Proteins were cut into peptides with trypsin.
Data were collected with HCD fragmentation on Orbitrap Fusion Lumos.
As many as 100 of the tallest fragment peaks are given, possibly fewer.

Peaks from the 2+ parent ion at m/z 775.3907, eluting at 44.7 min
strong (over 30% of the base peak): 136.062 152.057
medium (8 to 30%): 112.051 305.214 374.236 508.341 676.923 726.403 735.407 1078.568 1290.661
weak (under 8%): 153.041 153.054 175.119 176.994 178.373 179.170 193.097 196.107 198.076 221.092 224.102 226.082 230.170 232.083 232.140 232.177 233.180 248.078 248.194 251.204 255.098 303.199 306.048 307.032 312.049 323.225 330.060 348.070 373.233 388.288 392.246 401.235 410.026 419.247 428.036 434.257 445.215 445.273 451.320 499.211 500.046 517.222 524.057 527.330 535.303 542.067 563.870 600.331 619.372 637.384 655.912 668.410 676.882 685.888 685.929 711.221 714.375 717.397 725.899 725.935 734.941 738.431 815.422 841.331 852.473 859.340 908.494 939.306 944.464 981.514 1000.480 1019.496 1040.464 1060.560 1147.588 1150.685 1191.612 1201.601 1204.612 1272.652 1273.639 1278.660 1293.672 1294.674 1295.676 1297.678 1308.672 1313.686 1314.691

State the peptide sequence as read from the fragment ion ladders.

Precursor: m/z 775.3907; charge: 2+; neutral mass: 1548.767 Da.

y ladder from the C-terminus, baseline water + proton = 19.018:
y1 451.320: +432.302 = K(+304.21)
y2 508.341: +57.021 = G
y3 637.384: +129.043 = E
y4 738.431: +101.047 = T
y5 852.473: +114.042 = N
y6 981.514: +129.041 = E
y7 1078.568: +97.054 = P
The last y ion falls 471.21 short of MH+, which corresponds to S(+79.97) with the terminal +304.21

The sequence assigned to this spectrum is [TMTpro]-S[Phospho]PENTEGK[TMTpro], and its computed mass is 1548.768 Da.

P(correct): 99%
Ion assignments: 305.214 [tag ion]; 451.320 [y1]; 508.341 [y2]; 600.331 [b3-H3PO4]; 619.372 [y3-H2O]; 637.384 [y3]; 714.375 [b4-H3PO4]; 726.403 [parent-H3PO4²⁺]; 738.431 [y4]; 815.422 [b5-H3PO4]; 852.473 [y5]; 944.464 [b6-H3PO4]; 981.514 [y6]; 1060.560 [y7-H2O]; 1078.568 [y7]